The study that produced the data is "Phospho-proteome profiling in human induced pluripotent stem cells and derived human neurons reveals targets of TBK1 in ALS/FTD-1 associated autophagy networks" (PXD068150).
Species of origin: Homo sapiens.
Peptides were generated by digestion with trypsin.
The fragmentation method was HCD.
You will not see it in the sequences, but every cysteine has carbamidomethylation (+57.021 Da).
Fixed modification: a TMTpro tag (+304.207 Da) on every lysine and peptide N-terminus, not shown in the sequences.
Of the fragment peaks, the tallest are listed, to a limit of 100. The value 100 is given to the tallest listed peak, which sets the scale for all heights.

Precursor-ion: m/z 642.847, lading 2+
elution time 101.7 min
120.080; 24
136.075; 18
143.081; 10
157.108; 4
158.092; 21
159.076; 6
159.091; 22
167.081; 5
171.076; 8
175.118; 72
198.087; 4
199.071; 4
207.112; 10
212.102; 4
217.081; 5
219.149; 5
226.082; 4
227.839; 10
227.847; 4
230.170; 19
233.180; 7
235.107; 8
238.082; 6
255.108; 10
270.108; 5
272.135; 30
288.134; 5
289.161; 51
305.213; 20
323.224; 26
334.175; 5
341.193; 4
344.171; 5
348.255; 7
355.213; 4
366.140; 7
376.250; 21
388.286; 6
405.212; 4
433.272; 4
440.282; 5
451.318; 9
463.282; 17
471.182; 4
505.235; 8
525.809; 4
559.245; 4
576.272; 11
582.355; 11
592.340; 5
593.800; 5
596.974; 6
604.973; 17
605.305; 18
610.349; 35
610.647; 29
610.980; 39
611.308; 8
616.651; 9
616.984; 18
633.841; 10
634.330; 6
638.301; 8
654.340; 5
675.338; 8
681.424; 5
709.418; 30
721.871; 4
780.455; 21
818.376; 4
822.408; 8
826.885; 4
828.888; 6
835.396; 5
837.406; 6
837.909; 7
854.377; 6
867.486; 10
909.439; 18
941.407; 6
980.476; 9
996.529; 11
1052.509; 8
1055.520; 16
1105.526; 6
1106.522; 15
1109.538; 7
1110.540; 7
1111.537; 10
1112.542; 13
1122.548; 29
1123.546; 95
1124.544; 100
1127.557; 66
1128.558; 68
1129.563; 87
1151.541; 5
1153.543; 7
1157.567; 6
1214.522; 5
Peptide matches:
  ASFVASENR (99%)
PTMs: only the fixed ones
Molecular formula: C49[13C]7H90N14[15N]2O18
Calculated monoisotopic mass: 1283.6795 Da
Bond coverage: 8 of 8
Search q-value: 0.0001
Source protein: Chromodomain-helicase-DNA-binding protein 8 (CHD8, Q9HCK8)
Location: 1355-1363
Observed mass: 1283.679 Da
Stretches of unproven order: none
Annotation: imm(F) = 120.08, y1-H2O = 157.11, y1-NH3 = 158.09, y1 = 175.12, y2-NH3 = 272.14, y2 = 289.16, intact tag = 305.21, internal-SFV = 334.18, a1 = 348.26, b1 = 376.25, internal-SFVA = 405.21, b2 = 463.28, y4 = 505.24, y5-NH3 = 559.25, y5 = 576.27, a3 = 582.36, b3-H2O = 592.34, b3 = 610.35, prec-H2O++ = 633.84, prec-NH3++ = 634.33, y6 = 675.34, a4 = 681.42, b4 = 709.42, b5 = 780.46, y7 = 822.41, b6 = 867.49, y8 = 909.44, b7 = 996.53